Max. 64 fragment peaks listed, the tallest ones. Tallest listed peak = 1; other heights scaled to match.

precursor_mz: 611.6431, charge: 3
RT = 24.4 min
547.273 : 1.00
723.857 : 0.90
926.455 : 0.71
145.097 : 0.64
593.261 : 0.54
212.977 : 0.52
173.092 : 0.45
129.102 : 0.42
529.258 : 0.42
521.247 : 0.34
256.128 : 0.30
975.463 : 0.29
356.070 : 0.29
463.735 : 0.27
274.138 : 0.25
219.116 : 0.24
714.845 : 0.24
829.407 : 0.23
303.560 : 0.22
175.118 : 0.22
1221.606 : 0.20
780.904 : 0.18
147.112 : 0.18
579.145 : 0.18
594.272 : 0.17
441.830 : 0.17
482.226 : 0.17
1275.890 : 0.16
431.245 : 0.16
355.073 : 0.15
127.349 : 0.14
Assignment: TATIPQHSAPGPGPTDASK (0.90)
Modifications: none
Elemental formula: C78H125N23O28
Calculated mass: 1831.9064 Da
Precursor mass error: +0.6 ppm
Observed mass: 1831.907 Da
Residues the ladder does not order: T1-A2, P5-Q6, H7-A9, G11-P14, T15-S18
Peak labels:
y15++	723.857
y10	926.455
a2	145.097
b2	173.092
y1-H2O	129.102
y5	521.247
b3-H2O	256.128
y10++	463.735
b3	274.138
y15-H2O++	714.845
y9	829.407
y13	1221.606
y1	147.112

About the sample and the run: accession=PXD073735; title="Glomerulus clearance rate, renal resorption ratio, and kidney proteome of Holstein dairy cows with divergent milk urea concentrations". Species of origin: Bos taurus. Enzymatic digestion was performed using trypsin. The mass spectrometer used for acquisition was Q Exactive HF.